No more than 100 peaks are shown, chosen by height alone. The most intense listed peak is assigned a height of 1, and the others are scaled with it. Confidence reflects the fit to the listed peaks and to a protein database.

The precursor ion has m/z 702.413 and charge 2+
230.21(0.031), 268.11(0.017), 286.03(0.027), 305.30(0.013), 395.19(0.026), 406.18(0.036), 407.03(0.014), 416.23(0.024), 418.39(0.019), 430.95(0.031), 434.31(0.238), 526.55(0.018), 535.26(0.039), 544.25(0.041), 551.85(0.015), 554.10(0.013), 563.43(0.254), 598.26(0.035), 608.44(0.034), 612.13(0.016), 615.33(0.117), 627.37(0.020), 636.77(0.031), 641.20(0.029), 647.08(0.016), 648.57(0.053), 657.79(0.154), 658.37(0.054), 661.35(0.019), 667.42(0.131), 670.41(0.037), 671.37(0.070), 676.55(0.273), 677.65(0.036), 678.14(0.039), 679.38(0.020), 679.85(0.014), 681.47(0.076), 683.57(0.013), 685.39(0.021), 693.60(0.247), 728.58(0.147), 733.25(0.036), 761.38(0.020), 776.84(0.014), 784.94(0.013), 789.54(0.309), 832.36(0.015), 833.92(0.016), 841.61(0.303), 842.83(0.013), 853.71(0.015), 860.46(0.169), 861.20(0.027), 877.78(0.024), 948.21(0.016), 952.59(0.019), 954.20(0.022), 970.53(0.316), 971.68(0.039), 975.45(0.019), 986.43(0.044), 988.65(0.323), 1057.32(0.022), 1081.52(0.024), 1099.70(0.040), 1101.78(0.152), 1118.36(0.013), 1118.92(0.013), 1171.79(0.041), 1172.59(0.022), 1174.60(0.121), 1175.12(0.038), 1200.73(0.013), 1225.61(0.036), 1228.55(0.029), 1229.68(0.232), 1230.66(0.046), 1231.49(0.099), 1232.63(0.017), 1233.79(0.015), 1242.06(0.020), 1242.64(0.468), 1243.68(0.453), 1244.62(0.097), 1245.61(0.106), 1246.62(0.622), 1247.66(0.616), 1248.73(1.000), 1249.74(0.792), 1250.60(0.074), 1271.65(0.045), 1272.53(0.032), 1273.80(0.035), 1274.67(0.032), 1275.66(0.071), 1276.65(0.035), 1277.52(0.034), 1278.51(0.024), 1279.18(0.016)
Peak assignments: y3 at 416.23; y4 at 544.25; y5 at 615.33; y6 at 728.58; y7 at 841.61; y8 at 970.53; b1 at 434.31; b2 at 563.43; b3 at 676.55; b4 at 789.54; b5 at 860.46; b6 at 988.65; b7 at 1101.78; b8 at 1229.68; b3-H2O at 658.37; a1 at 406.18; a2 at 535.26; a3 at 648.57; p-H2O^2 at 693.60; b3 M+1 at 677.65; b8 M+1 at 1230.66
Likeliest peptide: [TMTpro]-EELLAQIQR
Confidence: 99%
Calculated mass: 1402.8105 Da
Bonds covered: 8 of 8
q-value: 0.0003
Order not fixed by the main ion series: none

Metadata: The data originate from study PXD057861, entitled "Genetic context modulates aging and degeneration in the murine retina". Origin (species): Mus musculus. Recorded for this sample: material: retina; mixed conditions: nine mouse strains at 4, 12 and 18 months, both sexes, plus pooled carrier channel. The digestion used trypsin. Fragment spectra were generated by CID and measured on Orbitrap Eclipse. Fragment masses are of low resolution, good to about 0.5 m/z.